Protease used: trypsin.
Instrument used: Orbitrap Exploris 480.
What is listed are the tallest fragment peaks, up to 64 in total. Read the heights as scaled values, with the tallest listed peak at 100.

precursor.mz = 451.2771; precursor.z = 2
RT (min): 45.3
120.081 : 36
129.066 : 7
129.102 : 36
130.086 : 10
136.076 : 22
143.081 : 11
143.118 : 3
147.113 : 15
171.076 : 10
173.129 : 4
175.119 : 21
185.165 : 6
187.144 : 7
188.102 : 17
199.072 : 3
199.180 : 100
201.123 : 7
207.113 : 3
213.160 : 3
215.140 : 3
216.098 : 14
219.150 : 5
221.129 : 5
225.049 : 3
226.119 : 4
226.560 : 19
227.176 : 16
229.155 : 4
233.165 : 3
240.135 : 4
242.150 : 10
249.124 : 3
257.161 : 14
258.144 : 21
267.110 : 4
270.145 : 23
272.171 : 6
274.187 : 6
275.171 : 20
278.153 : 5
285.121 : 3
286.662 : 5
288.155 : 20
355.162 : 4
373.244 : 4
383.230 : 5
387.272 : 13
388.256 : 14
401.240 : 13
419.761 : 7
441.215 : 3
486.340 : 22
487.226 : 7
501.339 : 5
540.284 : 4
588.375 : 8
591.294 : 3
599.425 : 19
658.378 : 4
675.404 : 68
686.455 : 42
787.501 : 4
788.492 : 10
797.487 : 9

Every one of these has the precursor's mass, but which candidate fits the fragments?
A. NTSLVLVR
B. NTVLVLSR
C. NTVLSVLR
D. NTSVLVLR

A.

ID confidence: 0.99
Peaks accounted for:
175.119: y1
188.102: a2
199.072: b2-NH3
216.098: b2
257.161: y2-NH3
274.187: y2
285.121: b3-H2O
387.272: y3
486.340: y4
599.425: y5
686.455: y6
787.501: y7
Another precursor seems to contribute: LISSIIQK, 2+, precursor 451.29. Ions: y1 147.113, b2 227.176, y2 275.171, y3 388.256, b4 401.240, y4 501.339, y5 588.375, y6 675.404, y7 788.492